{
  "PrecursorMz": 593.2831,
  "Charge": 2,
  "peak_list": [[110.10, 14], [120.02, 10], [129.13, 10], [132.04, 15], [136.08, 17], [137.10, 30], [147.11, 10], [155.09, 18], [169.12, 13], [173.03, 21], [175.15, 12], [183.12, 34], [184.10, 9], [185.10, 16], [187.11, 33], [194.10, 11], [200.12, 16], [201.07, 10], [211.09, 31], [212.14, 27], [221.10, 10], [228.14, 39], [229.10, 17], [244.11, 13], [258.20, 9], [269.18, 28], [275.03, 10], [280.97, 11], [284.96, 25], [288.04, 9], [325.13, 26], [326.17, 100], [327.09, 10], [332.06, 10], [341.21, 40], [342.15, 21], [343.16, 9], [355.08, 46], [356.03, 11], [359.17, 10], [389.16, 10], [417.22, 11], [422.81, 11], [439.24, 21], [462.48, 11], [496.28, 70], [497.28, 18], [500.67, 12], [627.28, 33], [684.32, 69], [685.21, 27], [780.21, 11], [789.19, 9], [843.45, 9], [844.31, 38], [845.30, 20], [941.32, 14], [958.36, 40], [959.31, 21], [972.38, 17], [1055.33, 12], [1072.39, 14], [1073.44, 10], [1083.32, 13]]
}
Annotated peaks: 155.09 [y1+]; 212.14 [y2+]; 269.18 [y3+]; 326.17 [y4+]; 439.24 [y5+]; 496.28 [y6+]; 627.28 [y7+]; 684.32 [y8+]; 844.31 [y9+]; 422.81 [y9++]; 958.36 [y10+]; 1072.39 [y11+]; 228.14 [b2+]; 342.15 [b3+]; 137.10 [y1-H2O+]; 194.10 [y2-H2O+]; 211.09 [b2-NH3+]; 325.13 [b3-NH3+]; 200.12 [a2+]; 497.28 [y6+ iso1]; 685.21 [y8+ iso1]; 845.30 [y9+ iso1]; 959.31 [y10+ iso1]; 1073.44 [y11+ iso1]
Assignment: LNNC(cam)GMGIGGGK(+8) [high, 99%]
Modified residues: carbamidomethylation on C4 and a heavy SILAC label on K12
Monoisotopic mass: 1184.5522 Da
Mass error: -0.4 ppm
Bond coverage: 11 of 11
Protein: Ran GTPase-activating protein 1 (RANGAP1, P46060)
Position in protein: 149-160
Measured neutral mass: 1184.552 Da
Order taken from the database: none

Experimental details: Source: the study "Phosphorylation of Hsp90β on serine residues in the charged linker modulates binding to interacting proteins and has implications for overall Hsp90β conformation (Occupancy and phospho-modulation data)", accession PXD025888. The biological source of the sample is Homo sapiens. The data come from Orbitrap Fusion. The fragment scans are low resolution (about ±0.5 m/z).